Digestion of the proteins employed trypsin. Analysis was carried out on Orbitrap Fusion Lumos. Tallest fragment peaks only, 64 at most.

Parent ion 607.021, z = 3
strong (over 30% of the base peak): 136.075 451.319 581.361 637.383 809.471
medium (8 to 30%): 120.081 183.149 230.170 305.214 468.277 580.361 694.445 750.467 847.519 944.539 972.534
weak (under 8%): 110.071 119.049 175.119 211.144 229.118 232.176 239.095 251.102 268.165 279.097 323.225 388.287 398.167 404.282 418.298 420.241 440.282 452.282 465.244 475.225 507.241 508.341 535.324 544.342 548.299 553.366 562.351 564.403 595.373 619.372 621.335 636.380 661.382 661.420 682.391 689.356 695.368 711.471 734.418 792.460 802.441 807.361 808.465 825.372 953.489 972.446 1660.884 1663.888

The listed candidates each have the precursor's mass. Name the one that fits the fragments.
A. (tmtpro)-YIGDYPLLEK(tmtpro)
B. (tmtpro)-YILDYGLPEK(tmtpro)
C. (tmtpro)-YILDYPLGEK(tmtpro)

Chosen: C ((tmtpro)-YILDYPLGEK(tmtpro)).

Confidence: confident
Peak identities: y1 (451.319) | y2 (580.361) | y3 (637.383) | y4 (750.467) | y5 (847.519) | b1 (468.277) | b2 (581.361) | b3 (694.445) | b4 (809.471) | b5 (972.534) | y2-H2O (562.351) | y3-H2O (619.372) | a1 (440.282) | a2 (553.366) | a5 (944.539) | internal PL-CO (183.149) | internal PL (211.144) | internal LD (229.118) | internal DY-CO (251.102) | internal PLG (268.165) | internal DY (279.097) | Imm-Y (136.075) | tag ion (305.214)